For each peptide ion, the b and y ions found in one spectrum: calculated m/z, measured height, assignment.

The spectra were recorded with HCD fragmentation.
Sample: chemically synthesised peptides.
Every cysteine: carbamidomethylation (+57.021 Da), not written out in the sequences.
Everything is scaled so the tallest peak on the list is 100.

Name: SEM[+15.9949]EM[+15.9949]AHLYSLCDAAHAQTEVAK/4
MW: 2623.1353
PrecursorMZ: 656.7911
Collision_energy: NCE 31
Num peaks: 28
147.11 76 y1
217.08 100 b2
218.15 70 y2
317.22 18 y3
338.19 1 y6++
364.12 17 b3
424.65 5 b7++
442.24 63 y8++
446.26 3 y4
477.75 7 y9++
481.19 8 b8++
493.16 5 b4
513.27 27 y10++
547.31 6 y5
570.79 26 y11++
606.24 8 b10++
662.78 1 b11++
675.37 11 y6
746.40 55 y7
803.36 5 y21+++
846.38 1 y22+++
883.46 25 y8
954.50 10 y9
1025.54 4 y10
1124.44 2 b9
1211.47 3 b10
1300.59 1 y12
1324.55 1 b11

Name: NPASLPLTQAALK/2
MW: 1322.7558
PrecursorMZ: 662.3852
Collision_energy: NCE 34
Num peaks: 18
147.11 8 y1
212.10 33 b2
260.20 3 y2
283.14 15 b3
331.23 4 y3
370.17 12 b4
402.27 7 y4
421.26 7 y8++
483.26 2 b5
530.33 5 y5
605.36 2 y12++
631.38 12 y6
693.39 3 b7
744.46 5 y7
841.51 100 y8
954.60 13 y9
1041.63 28 y10
1112.67 10 y11

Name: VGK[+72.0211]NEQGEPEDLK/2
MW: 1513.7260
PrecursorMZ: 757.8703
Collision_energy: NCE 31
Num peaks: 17
147.11 61 y1
260.20 34 y2
357.21 74 b3
375.22 12 y3
458.22 2 y8++
471.26 6 b4
504.27 2 y4
601.32 100 y5
679.83 12 y11++
684.82 7 b12++
708.34 14 y12++
730.36 28 y6
787.38 36 y7
914.42 12 b8
915.44 25 y8
1044.48 23 y9
1158.53 27 y10

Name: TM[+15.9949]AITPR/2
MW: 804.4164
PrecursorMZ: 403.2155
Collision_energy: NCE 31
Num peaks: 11
175.12 16 y1
249.09 18 b2
272.17 6 y2
320.13 8 b3
352.69 3 y6++
373.22 18 y3
433.21 1 b4
486.30 26 y4
557.34 100 y5
631.31 1 b6
704.38 3 y6

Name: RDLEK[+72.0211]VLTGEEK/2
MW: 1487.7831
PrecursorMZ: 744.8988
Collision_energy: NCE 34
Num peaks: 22
147.11 82 y1
272.14 18 b2
276.16 73 y2
385.22 4 b3
405.20 11 y3
407.23 11 b6++
462.22 60 y4
463.77 8 b7++
514.26 31 b4
514.29 9 b8++
542.80 5 b9++
563.27 54 y5
676.35 37 y6
714.38 52 b5
775.42 13 y7
813.45 89 b6
926.53 82 b7
975.54 12 y8
1027.58 36 b8
1084.60 32 b9
1213.64 100 b10
1342.68 66 b11

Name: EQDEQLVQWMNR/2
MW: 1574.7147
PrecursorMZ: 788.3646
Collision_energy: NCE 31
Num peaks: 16
175.12 100 y1
258.11 27 b2
289.16 28 y2
373.14 30 b3
417.21 4 y6++
420.20 27 y3
502.18 3 b4
606.28 47 y4
630.24 5 b5
723.84 5 y11++
734.34 92 y5
833.41 94 y6
946.49 40 y7
1074.55 18 y8
1203.59 9 y9
1318.62 22 y10

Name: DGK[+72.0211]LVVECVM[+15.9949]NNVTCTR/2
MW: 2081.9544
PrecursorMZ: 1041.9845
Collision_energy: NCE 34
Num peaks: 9
173.06 1 b2
175.12 11 y1
276.17 5 y2
373.17 100 b3
486.26 24 b4
585.32 10 b5
684.39 3 b6
813.44 5 b7
904.40 2 b15++